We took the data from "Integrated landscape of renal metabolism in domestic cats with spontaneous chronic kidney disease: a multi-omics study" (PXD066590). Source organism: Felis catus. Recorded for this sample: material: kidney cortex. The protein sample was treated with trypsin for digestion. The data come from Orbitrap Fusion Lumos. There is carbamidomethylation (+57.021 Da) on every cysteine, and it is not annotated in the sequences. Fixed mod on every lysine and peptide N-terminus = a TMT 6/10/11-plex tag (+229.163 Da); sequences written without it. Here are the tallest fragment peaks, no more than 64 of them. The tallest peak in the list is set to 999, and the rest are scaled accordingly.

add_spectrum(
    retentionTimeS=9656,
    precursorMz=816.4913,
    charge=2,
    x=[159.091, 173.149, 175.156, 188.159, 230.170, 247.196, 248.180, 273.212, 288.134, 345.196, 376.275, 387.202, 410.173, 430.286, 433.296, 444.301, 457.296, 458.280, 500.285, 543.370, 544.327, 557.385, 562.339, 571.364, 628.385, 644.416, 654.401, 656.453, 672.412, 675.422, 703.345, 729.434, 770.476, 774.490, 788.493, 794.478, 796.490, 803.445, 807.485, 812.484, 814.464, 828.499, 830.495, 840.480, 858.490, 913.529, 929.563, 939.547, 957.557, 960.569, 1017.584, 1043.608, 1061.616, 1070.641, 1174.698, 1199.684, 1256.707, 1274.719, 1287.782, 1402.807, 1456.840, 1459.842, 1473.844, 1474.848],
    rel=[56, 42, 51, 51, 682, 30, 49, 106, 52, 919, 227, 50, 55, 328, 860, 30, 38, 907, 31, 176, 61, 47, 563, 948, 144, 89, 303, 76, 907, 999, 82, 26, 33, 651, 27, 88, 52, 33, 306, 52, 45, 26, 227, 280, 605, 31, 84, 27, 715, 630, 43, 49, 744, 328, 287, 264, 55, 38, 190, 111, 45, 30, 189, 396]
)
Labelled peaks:
| m/z | ion |
|---|---|
| 159.091 | immonium W |
| 230.170 | whole tag |
| 288.134 | internal-TW |
| 345.196 | b1 |
| 376.275 | y1 |
| 387.202 | internal-TWV |
| 430.286 | a2 |
| 433.296 | y2 |
| 458.280 | b2 |
| 500.285 | internal-LTWV |
| 543.370 | a3 |
| 544.327 | y3-H2O |
| 562.339 | y3 |
| 571.364 | b3 |
| 644.416 | a4 |
| 654.401 | b4-H2O |
| 672.412 | b4 |
| 675.422 | y4 |
| 774.490 | y5 |
| 807.485 | precursor-H2O²⁺ |
| 830.495 | a5 |
| 840.480 | b5-H2O |
| 858.490 | b5 |
| 929.563 | a6 |
| 939.547 | b6-H2O |
| 957.557 | b6 |
| 960.569 | y6 |
| 1043.608 | y7-H2O |
| 1061.616 | y7 |
| 1070.641 | b7 |
| 1174.698 | y8 |
| 1199.684 | b8 |
| 1256.707 | b9 |
| 1287.782 | y9 |
Candidates: {"DLLTWVLEGK": 0.99}
Modifications: only the fixed ones
Molecular formula: C71[13C]8H128N14[15N]2O20
Theoretical neutral mass: 1630.9700 Da
Error: -1.2 ppm
Intensity explained: 87%
Taxon: Felis catus
Neutral mass: 1630.968 Da